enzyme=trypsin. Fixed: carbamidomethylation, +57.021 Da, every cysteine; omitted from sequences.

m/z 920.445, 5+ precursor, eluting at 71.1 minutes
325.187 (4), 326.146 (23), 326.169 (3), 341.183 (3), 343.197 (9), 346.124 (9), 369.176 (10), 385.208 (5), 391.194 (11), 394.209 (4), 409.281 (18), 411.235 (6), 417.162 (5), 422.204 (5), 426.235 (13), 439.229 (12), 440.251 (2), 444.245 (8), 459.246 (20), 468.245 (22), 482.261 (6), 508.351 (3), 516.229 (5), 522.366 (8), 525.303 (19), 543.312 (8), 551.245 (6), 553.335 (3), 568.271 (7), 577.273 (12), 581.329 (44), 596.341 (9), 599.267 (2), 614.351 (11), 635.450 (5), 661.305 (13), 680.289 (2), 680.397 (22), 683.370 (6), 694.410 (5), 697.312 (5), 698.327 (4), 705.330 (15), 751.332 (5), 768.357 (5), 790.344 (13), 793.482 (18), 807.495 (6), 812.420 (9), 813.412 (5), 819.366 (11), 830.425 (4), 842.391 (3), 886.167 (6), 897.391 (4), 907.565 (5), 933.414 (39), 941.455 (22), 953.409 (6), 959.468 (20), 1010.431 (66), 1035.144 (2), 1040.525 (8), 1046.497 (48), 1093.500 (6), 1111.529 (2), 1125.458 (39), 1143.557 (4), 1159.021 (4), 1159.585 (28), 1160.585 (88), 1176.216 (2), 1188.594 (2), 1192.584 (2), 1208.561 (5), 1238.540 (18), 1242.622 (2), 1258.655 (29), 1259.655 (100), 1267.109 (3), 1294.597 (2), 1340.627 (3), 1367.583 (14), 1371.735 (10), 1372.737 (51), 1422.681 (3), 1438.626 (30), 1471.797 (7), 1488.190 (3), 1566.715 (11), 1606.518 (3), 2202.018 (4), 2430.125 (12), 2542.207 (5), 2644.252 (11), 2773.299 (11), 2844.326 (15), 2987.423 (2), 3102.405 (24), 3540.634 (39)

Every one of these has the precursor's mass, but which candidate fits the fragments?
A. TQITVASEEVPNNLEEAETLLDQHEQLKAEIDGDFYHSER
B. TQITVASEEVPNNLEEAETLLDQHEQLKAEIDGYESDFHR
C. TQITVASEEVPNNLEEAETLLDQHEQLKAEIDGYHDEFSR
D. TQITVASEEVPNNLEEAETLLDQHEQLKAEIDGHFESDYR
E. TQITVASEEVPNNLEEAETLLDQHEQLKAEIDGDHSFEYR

B (TQITVASEEVPNNLEEAETLLDQHEQLKAEIDGYESDFHR). Matched b and y ions: 23 for A, 25 for B, 23 for C, 22 for D and 22 for E.

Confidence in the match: 0.99
Fragment ions:
y8	1010.43
y30	3540.63
y9	1125.46
y12	1438.63
y26	3102.41
int PNN	326.15
b9-H2O	941.46
b9	959.47
y3	459.25
b5-H2O	525.30
y10	1238.54
y24	2844.33
y11	1367.58
b4-H2O	426.24
y6	790.34
y5	661.31
y20	2430.13
int PNNL	439.23
y22	2644.25
b6	614.35
y23	2773.30
y13	1566.72
b8-H2O	812.42
int SEE	346.12
b6-H2O	596.34
b3	343.20
b10-H2O	1040.53
b5	543.31
b4	444.25
int PNNLE	568.27
y7	953.41
b7-H2O	683.37
int ASEE	417.16
int PNNLEE	697.31
y18	2202.02
b8	830.43
y19^2+	1159.02
b3-H2O	325.19
y24^2+	1422.68
b3-NH3	326.17